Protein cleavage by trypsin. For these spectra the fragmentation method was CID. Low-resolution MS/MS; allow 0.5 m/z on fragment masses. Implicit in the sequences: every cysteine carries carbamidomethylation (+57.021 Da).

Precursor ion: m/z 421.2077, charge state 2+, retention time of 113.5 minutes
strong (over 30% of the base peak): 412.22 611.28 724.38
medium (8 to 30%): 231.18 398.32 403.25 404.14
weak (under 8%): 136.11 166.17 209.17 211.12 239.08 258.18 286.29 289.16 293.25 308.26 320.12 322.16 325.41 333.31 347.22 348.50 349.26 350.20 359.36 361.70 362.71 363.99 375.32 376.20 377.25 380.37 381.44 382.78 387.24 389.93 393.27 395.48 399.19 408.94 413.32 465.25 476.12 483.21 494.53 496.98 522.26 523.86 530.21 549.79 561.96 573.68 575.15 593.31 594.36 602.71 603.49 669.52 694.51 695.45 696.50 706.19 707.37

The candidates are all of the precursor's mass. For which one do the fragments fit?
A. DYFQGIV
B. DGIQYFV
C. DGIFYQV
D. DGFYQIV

Answer: D
The b and y ions that match come to 3 for A, 3 for B, 4 for C and 8 for D.

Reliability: high
Fragment annotation:
724.38 b6
412.22 parent-H2O^2
611.28 b5
231.18 y2
359.36 y3
483.21 b4
522.26 y4
707.37 b6-NH3
320.12 b3
593.31 b5-H2O